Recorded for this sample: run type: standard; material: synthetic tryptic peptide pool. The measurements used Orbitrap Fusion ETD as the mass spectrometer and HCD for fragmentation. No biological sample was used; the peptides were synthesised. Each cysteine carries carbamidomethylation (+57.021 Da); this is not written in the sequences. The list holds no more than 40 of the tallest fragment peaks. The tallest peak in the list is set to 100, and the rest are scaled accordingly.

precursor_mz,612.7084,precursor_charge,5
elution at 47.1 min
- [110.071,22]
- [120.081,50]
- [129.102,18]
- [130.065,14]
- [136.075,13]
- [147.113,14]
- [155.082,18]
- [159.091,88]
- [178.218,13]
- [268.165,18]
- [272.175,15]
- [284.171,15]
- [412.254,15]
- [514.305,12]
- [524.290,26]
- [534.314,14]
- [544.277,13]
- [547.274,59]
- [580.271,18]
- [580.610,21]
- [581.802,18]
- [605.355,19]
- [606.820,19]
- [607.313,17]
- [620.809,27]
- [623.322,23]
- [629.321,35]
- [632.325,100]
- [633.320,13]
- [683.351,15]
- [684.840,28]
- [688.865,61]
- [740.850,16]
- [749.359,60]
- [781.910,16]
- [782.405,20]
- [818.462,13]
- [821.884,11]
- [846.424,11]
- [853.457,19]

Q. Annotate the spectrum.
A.
m/z 632.33: y11++
m/z 159.09: immonium W
m/z 688.87: y12++
m/z 749.36: b13++
m/z 547.27: b10++
m/z 120.08: immonium F
m/z 684.84: b12++
m/z 620.81: b11++
m/z 524.29: y9++
m/z 623.32: y11-H2O++
m/z 110.07: immonium H
m/z 782.41: y13++ isotope
m/z 605.36: y5
m/z 129.10: y1-H2O
m/z 581.80: y10++
m/z 268.17: b3
m/z 155.08: b2
m/z 607.31: y15+++
m/z 781.91: y13++
m/z 740.85: b13-NH3++
m/z 284.17: y2
m/z 534.31: y4
m/z 147.11: y1
m/z 818.46: y7
m/z 544.28: b5
m/z 846.42: y14++

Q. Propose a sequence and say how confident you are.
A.
1. PGLFEIHQGNFQEWITDTQNVAHLHK - 0.99

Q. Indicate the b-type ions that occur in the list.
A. b2, b3, b5, b10, b11, b12 and b13.

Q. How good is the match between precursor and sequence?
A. Calculated m/z: 612.7083; error: +0.2 ppm.

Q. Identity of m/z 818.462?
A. The peak at m/z 818.462 is the ion y7, which here means the last 7 residues (NVAHLHK), charge 1+.

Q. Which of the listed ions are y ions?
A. y1, y2, y4, y5, y7, y9, y10, y11, y12, y13, y14 and y15.